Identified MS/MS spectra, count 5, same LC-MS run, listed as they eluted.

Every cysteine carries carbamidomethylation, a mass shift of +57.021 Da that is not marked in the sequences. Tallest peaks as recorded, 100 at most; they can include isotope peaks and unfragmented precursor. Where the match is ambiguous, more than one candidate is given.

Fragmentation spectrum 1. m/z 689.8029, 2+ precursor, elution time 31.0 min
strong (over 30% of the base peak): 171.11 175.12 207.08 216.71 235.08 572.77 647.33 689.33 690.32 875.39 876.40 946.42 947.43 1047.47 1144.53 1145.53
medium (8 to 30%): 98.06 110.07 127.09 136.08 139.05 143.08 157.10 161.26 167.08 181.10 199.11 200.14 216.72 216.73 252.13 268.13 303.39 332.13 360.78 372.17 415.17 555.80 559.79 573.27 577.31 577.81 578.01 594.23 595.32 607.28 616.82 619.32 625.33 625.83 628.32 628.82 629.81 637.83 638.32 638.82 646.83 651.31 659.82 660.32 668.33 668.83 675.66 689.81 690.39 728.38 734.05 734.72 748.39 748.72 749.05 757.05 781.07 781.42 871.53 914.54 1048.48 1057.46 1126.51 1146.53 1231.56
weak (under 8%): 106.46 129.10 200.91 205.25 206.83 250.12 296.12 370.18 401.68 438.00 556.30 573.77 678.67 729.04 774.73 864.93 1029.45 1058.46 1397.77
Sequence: M[Oxidation]SPTAGESTYYR
Confidence: confident
Close rivals: -
Modified residues: oxidation on M1
Molecular formula: C58H87N15O22S
Theoretical neutral mass: 1377.5871 Da
Precursor neutral mass: 1377.591 Da
Ions assigned:
y10	1144.53
y7	875.39
y8	946.42
y10 iso1	1145.53
a2	207.08
b2	235.08
y9	1047.47
y1	175.12
y10^2+	572.77
y8 iso1	947.43
y7 iso1	876.40
y10^2+ iso1	573.27
y9 iso1	1048.48
y11-18^2+	607.28
b3-64	268.13
imm(Y)	136.08
y10 iso2	1146.53
y11	1231.56
y10-18	1126.51
b4-18	415.17
b3	332.13
y10^2+ iso2	573.77

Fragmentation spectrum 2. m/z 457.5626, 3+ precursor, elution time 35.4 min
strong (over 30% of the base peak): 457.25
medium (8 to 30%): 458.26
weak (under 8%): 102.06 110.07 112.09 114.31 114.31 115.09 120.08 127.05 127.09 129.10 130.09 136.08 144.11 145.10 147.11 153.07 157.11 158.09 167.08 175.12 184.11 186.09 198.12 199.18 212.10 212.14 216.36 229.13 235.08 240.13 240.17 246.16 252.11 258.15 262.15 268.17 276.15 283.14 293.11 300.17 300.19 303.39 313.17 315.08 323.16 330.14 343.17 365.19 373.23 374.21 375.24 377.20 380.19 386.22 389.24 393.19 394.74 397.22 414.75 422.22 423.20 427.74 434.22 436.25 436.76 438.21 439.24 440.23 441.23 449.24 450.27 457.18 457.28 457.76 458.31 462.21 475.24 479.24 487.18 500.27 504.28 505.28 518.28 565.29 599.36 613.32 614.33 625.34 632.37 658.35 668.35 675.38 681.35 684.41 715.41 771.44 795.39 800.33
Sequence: NHLNPNYELEK
Confidence: confident
Close rivals: -
Modified residues: none
Molecular formula: C60H91N17O20
Theoretical neutral mass: 1369.6626 Da
Precursor neutral mass: 1369.666 Da
Ions assigned:
b4	479.24
b2	252.11
y1-18	129.10
imm(Y)	136.08
b3	365.19
imm(H)	110.07
y1	147.11
y3	389.24
y5	681.35
y2-18	258.15
imm(E)	102.06
b2-17	235.08
y4	518.28
y2	276.15
y1-17	130.09
y4-18	500.27
y7-17^2+	438.21
b4-17	462.21
y6	795.39

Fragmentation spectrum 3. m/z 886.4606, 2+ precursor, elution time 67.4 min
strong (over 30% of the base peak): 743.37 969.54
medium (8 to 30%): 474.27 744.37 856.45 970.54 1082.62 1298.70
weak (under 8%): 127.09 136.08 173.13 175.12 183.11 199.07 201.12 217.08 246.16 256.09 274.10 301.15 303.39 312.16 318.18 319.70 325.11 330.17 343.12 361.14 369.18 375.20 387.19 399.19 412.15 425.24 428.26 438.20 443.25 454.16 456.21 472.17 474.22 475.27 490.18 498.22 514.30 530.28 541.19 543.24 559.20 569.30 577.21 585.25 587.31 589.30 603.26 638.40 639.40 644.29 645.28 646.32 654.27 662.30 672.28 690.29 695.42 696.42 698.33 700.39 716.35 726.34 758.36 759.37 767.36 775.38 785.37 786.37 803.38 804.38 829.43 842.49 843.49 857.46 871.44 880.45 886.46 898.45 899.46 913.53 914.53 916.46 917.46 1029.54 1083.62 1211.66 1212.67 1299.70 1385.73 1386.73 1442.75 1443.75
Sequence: LSEGSSEILIPGDVEAR
Confidence: confident
Close rivals: -
Modified residues: none
Molecular formula: C75H126N20O29
Theoretical neutral mass: 1770.9000 Da
Precursor neutral mass: 1770.907 Da
Ions assigned:
y7	743.37
y9	969.54
y8	856.45
y7 iso1	744.37
y10	1082.62
y4	474.27
y9 iso1	970.54
y12	1298.70
y2	246.16
b7-18	672.28
b8-18	785.37
b8	803.38
y11	1211.66
b7	690.29
y8 iso1	857.46
b9-18	898.45
y1	175.12
y10 iso1	1083.62
b9	916.46
b5-18	456.21
y12 iso1	1299.70
internal SEG	274.10
y14	1442.75
b3-18	312.16
y7-17	726.34
b3	330.17
b5	474.22
internal SE	217.08
y13	1385.73
y11 iso1	1212.67
internal SEGS	361.14
a8	775.38
b2-18	183.11
y14 iso1	1443.75
b2	201.12
a7	662.30
internal SE-18	199.07
internal SEIL	443.25
a2	173.13
y6	646.32
parent^2+	886.46
y4 iso1	475.27
b4-18	369.18
y3	375.20
b8 iso1	804.38
b9-18 iso1	899.46
b9 iso1	917.46
y13 iso1	1386.73
b6-18	543.24
internal SEG-18	256.09
y5	589.30
b8-18 iso1	786.37
b4	387.19
b10	1029.54
internal PGDVE	498.22

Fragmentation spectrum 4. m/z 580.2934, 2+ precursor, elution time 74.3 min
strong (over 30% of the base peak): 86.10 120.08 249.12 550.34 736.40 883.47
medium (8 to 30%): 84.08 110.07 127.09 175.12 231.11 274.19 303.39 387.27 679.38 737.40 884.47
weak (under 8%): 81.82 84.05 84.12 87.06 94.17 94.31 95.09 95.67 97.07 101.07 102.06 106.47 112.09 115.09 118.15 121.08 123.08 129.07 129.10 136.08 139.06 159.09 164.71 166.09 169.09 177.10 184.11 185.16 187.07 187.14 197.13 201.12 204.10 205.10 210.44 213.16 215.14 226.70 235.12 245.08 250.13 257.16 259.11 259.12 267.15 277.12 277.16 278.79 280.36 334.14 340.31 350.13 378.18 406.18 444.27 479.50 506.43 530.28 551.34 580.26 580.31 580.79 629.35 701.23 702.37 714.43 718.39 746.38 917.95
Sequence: EFFGEYIVR
Confidence: confident
Close rivals: -
Modified residues: none
Molecular formula: C56H78N12O15
Theoretical neutral mass: 1158.5710 Da
Precursor neutral mass: 1158.572 Da
Ions assigned:
imm(F)	120.08
y6	736.40
a2	249.12
y7	883.47
imm(L/I)	86.10
y4	550.34
y1	175.12
y6 iso1	737.40
y7 iso1	884.47
y2	274.19
y5	679.38
y3	387.27
b2-18	259.11
imm(Y)	136.08
b2	277.12
a1	102.06
internal FGE	334.14
internal FG	205.10
imm(E-18)	84.05
b3-18	406.18
internal FG-28	177.10
internal GE	187.07
y4 iso1	551.34
internal GEY	350.13
y6-18	718.39
y2-17	257.16
imm(F) iso1	121.08
a2 iso1	250.13
internal IV-28	185.16
internal IV	213.16
internal YI	277.16
imm(R-17)	112.09

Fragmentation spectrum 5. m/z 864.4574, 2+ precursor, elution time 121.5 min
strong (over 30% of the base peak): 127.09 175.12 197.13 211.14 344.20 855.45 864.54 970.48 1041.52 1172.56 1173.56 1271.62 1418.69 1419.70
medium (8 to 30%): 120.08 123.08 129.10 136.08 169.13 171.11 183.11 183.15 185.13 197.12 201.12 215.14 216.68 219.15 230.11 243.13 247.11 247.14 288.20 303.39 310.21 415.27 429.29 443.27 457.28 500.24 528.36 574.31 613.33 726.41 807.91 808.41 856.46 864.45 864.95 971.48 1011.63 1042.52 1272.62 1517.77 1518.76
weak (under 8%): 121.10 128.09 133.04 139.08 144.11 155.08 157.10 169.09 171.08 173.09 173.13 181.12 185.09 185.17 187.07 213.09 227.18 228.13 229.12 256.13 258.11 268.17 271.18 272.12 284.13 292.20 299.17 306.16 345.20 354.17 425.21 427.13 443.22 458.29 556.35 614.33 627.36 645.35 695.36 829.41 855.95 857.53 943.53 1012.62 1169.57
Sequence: IPVFVMADEILGHMR
Confidence: confident
Close rivals: -
Modified residues: none
Molecular formula: C78H126N20O20S2
Theoretical neutral mass: 1726.8899 Da
Precursor neutral mass: 1726.900 Da
Ions assigned:
y10	1172.56
y12	1418.69
y9	1041.52
internal PV	197.13
internal PVF	344.20
y11	1271.62
b2	211.14
y10 iso1	1173.56
y1	175.12
y7	855.45
y8	970.48
y12 iso1	1419.70
internal PVFV	443.27
internal PV-28	169.13
a2	183.15
y11 iso1	1272.62
y13	1517.77
y9 iso1	1042.52
b3	310.21
y4	500.24
imm(F)	120.08
b4	457.28
internal EI-28	215.14
a4	429.29
y13 iso1	1518.76
parent^2+	864.45
y14^2+	807.91
y5	613.33
internal VF	247.14
y8 iso1	971.48
parent^2+ iso1	864.95
y7 iso1	856.46
a5	528.36
y6	726.41
internal PVFVM	574.31
y14^2+ iso1	808.41
internal VF-28	219.15
internal EI	243.13
internal LG	171.11
y3-18	425.21
internal PVFVMA	645.35
y2	306.16
b5	556.35
b3-18	292.20
internal PVF iso1	345.20
b4 iso1	458.29
y3	443.22
y5 iso1	614.33
internal AD	187.07
internal IL	227.18

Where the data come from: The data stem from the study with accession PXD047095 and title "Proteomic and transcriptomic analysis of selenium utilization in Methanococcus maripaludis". Organism of origin: Methanococcus maripaludis. Conditions of this sample: strain: JJ (DSM 2067); genome: CP026606; material: cells; medium: McSe medium. Cleavage enzyme: trypsin. Instrument = Q Exactive; fragmentation = HCD.